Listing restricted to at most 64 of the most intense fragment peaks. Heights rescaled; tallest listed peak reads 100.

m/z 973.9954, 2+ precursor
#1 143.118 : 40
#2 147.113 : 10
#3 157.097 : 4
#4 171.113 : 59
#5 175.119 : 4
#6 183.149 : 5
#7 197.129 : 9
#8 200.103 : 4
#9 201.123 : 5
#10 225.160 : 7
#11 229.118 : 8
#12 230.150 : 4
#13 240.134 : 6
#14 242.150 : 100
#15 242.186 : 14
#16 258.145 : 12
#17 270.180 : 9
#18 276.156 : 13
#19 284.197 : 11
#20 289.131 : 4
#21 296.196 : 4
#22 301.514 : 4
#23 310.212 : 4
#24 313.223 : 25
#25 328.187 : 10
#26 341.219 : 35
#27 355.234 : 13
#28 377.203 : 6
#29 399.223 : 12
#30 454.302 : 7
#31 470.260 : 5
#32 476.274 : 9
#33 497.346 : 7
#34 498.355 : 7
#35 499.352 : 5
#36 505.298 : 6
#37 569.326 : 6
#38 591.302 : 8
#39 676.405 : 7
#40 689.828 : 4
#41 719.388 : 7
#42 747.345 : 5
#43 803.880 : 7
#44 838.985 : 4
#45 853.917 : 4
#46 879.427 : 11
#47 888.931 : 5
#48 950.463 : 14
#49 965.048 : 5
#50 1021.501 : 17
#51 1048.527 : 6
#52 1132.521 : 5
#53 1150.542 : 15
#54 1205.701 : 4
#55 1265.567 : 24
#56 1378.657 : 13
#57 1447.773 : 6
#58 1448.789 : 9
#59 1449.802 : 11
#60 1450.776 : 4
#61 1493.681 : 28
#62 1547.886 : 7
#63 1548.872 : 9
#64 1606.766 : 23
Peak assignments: {"y1": 147.113, "y2": 276.156, "y4": 476.274, "y5": 591.302, "y6": 719.388, "y7": 879.427, "y8": 950.463, "y9": 1021.501, "y10": 1150.542, "y11": 1265.567, "y12": 1378.657, "y12^2": 689.828, "y13": 1493.681, "y13^2": 747.345, "y14": 1606.766, "y14^2": 803.880, "y16^2": 888.931, "b2": 171.113, "b3": 242.150, "b4": 341.219, "b5": 454.302, "b6": 569.326, "y2-H2O": 258.145, "y10-H2O": 1132.521, "a2": 143.118, "a4": 313.223, "int. TV": 201.123, "int. LD": 229.118, "int. VAV": 270.180, "int. AVL": 284.197, "int. C(cam)K": 289.131, "int. VLD": 328.187, "int. AVLD": 399.223}
Best hit: AVAVLDLDEAAC(cam)KDTVEK (confidence 0.85) or AVAVIDLDEAAC(cam)KDTVEK (confidence 0.15)
I/L variants: identical fragment masses.
PTMs: carbamidomethylation on C12 | Molecular formula: C82H139N21O31S | Precursor error: +4.9 ppm | Share of listed intensity explained: 74% | Cleavages seen: 15 of 17 | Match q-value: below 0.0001 | Protein's organism: Streptomyces peucetius | Precursor neutral mass: 1945.976 Da | Stretches of unproven order: A1-V2, T15-V16

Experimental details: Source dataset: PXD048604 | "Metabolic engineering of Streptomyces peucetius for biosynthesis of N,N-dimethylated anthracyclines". Organism: Streptomyces peucetius subsp. caesius. Cleaved with trypsin. Fragment spectra were generated by HCD and measured on Q Exactive HF.